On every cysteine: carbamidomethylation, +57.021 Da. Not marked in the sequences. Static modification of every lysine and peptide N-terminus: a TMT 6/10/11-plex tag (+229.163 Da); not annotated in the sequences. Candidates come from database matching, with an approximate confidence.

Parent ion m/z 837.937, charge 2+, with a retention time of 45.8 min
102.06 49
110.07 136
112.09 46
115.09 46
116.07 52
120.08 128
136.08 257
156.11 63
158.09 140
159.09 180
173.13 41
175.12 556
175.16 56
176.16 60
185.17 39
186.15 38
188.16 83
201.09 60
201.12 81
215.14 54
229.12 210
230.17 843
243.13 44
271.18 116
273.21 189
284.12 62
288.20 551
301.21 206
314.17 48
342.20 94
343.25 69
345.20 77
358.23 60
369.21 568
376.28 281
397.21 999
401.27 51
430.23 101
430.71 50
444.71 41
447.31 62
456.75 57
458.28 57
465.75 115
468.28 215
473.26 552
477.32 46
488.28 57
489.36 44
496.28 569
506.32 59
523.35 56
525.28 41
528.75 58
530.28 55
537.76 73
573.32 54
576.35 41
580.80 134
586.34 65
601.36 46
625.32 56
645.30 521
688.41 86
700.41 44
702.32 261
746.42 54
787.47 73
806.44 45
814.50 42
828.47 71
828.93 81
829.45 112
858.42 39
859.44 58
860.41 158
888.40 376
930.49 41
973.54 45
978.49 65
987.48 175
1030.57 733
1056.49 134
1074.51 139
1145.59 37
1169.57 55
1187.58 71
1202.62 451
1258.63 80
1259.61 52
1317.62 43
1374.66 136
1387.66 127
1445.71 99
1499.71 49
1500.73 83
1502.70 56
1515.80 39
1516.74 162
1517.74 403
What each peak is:
230.17,whole tag
1030.57,y9
175.12,y1
473.26,b3
288.20,y2
645.30,b5
1202.62,y11
888.40,b7
702.32,b6
301.21,b1
273.21,a1
159.09,imm(W)
987.48,b8
860.41,a7
158.09,y1-NH3
1074.51,b9
1374.66,y13
1056.49,b9-H2O
1387.66,b12
271.18,y2-NH3
828.93,precursor-H2O^2+
201.12,internal SL
1258.63,b11
787.47,y7
1187.58,b10
201.09,internal AE
358.23,b2
488.28,y4
530.28,b4
1169.57,b10-H2O
215.14,internal EL-CO
102.06,imm(E)
314.17,internal LAE
601.36,y5
112.09,imm(R-NH3)
973.54,y8
243.13,internal EL
173.13,internal SL-CO
1145.59,y10
Candidates, best first:
1. AGDGDGWVSLAELR, 99%
Calculated mass: 1673.8576 Da | Backbone bonds with an ion: 13 of 13 | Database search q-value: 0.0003 | Species: Homo sapiens | Precursor neutral mass: 1673.859 Da | Order not fixed by the main ion series: none

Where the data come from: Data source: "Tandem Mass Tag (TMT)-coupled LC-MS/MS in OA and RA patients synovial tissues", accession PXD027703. Taxonomy: Homo sapiens. Sample conditions: run type: fraction series; material: synovial tissue; mixed groups: rheumatoid arthritis pools and osteoarthritis pools; extract: high pH reversed-phase peptide fraction. Proteins were subjected to digestion with trypsin. Instrument: Q Exactive, HCD.